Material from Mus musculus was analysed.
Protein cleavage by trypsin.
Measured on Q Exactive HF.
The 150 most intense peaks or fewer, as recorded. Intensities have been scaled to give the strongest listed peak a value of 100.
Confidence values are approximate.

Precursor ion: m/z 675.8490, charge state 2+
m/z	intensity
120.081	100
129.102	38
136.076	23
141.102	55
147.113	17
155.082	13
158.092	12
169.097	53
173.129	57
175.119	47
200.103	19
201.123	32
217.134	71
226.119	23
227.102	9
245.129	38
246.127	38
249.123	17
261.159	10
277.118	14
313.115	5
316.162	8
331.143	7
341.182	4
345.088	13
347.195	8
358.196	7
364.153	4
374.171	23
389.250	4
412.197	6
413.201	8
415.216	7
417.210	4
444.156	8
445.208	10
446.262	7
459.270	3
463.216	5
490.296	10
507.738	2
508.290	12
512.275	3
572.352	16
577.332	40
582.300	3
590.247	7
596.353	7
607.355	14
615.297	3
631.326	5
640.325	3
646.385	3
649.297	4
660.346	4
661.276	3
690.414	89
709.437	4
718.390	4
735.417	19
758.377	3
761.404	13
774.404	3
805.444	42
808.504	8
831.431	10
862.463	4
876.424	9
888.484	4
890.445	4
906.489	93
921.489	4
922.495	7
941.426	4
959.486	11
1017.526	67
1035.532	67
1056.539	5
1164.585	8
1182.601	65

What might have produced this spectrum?
APFETDISTLTR
Probability correct: 99%

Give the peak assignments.
immonium F 120.081
a2 141.102
y1-NH3 158.092
b2 169.097
internal IS-CO 173.129
y1 175.119
internal IS 201.123
internal PF-CO 217.134
internal PF 245.129
internal FE-CO 249.123
internal FE 277.118
b3 316.162
internal PFE 374.171
y3 389.250
a4 417.210
b4 445.208
y4 490.296
y5 577.332
internal PFETD 590.247
y11-H2O(2+) 631.326
y11(2+) 640.325
b6 661.276
y6 690.414
y7 805.444
y8-H2O 888.484
y8 906.489
y9-H2O 1017.526
y9 1035.532
y10-H2O 1164.585
y10 1182.601

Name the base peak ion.
The ion at m/z 120.081 is immonium F, corresponding to the immonium ion of phenylalanine.

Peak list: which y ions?
y1, y3, y4, y5, y6, y7, y8, y9, y10 and y11.